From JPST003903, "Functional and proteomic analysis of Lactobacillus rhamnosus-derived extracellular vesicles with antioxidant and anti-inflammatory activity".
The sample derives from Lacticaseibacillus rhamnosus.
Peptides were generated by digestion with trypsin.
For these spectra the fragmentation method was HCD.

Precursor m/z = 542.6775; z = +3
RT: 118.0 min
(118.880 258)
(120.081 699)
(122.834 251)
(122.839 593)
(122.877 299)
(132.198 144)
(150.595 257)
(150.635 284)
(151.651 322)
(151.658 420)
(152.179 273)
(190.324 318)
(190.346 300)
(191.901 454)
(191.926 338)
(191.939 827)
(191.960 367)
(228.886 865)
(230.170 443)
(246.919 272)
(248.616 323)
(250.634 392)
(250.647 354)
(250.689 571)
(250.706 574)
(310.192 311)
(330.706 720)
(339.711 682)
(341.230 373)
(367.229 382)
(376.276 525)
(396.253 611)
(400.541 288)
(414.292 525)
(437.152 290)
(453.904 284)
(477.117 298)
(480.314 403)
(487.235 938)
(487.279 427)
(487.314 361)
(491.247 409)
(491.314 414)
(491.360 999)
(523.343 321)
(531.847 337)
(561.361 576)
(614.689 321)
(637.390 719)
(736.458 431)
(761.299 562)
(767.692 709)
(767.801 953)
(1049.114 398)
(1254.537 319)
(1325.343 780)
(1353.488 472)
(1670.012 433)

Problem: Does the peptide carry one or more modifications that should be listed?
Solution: Modified: yes (a TMT 6/10/11-plex tag on the N-terminus and a TMT 6/10/11-plex tag on K10).

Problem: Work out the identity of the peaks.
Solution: 376.276: y1+; 523.343: y2+; 637.390: y3+; 736.458: y4+; 367.229: b1+; 480.314: b2+; 339.711: b4++; 396.253: b5++; 330.706: b4-H2O++; 120.081: Imm-F; 230.170: tag ion

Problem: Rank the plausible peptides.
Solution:
1. [+229.1629]-HIPTLVVNFK[+229.1629]: almost certain

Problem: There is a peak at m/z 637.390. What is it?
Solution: That's y3+ at m/z 637.390, in other words the last 3 residues (NFK), charge 1+.

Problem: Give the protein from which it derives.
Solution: Phosphoribosylglycinamide formyltransferase (purN, A0AAQ2MY29), residues 51 to 60.